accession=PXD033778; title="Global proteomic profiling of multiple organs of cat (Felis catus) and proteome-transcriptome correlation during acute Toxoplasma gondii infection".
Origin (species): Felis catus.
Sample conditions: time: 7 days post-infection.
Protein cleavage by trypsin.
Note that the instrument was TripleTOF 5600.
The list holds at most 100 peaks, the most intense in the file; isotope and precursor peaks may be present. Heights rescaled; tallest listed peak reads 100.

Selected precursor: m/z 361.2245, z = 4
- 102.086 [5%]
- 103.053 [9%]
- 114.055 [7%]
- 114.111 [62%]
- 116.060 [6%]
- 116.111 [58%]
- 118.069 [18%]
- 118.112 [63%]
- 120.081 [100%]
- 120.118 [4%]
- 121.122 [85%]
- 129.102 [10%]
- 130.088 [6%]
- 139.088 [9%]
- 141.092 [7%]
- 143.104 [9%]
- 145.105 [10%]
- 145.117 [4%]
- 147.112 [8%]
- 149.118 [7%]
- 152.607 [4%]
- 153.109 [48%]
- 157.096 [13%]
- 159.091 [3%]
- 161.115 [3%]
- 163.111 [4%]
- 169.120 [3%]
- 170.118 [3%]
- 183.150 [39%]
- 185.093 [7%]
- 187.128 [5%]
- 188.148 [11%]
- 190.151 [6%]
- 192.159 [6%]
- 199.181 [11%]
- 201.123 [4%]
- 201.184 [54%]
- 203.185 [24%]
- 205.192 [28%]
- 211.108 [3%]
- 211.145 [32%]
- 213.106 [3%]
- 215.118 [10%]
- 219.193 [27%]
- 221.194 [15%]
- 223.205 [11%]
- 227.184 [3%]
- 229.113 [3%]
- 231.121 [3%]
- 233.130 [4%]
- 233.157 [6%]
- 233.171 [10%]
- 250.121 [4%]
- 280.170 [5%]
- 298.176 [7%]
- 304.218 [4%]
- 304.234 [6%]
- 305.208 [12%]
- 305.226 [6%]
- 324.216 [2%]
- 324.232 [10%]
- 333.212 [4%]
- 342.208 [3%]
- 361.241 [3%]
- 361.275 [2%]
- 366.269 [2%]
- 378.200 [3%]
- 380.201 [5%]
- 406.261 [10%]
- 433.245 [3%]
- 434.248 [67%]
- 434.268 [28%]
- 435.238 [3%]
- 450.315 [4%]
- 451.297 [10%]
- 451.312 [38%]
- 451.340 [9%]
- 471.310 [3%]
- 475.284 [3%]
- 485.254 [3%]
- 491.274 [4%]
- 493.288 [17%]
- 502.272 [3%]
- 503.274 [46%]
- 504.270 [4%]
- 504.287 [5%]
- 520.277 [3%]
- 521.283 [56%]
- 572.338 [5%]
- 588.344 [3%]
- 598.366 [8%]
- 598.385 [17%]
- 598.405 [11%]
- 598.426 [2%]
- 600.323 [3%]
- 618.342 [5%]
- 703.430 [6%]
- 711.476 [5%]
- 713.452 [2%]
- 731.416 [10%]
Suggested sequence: (itraq8)-ESPLLFK(itraq8)
Estimated confidence: high
PTMs: an iTRAQ 8-plex tag on the N-terminus and an iTRAQ 8-plex tag on K7 | Formula: C54[13C]14H112N14[15N]2O17 | Monoisotopic mass: 1440.8802 Da | Precursor error: -7.8 ppm | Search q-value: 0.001 | Source protein: FERM domain-containing protein (MSN, A0ABI7X2K5) | Protein positions: 149-155 | Taxon: Felis catus | Precursor neutral mass: 1440.869 Da
Peak labels: 451.312 y1 | 598.385 y2 | 711.476 y3 | 434.248 b1 | 521.283 b2 | 618.342 b3 | 731.416 b4 | 503.274 b2-H2O | 600.323 b3-H2O | 406.261 a1 | 493.288 a2 | 298.176 internal SPL | 305.208 whole tag | 114.111 reporter ion | 116.111 reporter ion | 118.112 reporter ion | 120.118 reporter ion | 121.122 reporter ion